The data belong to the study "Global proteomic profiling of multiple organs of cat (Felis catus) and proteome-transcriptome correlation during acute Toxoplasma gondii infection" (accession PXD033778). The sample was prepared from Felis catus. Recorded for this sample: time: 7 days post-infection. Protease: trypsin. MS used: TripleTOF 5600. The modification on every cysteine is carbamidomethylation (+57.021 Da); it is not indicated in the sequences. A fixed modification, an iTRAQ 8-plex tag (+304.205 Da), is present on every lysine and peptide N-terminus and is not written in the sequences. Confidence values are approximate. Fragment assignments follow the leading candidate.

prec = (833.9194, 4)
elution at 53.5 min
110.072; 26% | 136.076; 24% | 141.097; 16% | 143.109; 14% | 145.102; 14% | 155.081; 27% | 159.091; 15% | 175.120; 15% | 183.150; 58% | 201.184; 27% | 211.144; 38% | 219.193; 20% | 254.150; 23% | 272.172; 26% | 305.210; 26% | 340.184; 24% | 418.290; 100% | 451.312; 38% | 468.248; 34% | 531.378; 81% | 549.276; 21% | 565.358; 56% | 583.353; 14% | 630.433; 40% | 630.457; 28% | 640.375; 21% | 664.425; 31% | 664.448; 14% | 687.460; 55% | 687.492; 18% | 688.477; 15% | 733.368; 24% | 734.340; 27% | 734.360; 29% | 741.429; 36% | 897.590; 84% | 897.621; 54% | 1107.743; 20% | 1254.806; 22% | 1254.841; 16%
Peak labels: 175.120 is y1 +R, 272.172 is y2 +P, 583.353 is y5 +PTL, 640.375 is y6 +G, 741.429 is y7 +T, 549.276 is b2 +ED, 734.360 is b4 +AN, 110.072 is imm. H, 305.210 is cleaved tag
Ranked matches:
1. EDANVFASAMMHALEVLNSQETGPTLPR, 0.90
Precursor neutral mass: 3331.648 Da
Order not fixed by the main ion series: E1-D2, A3-N4, V5-E21, P24-L26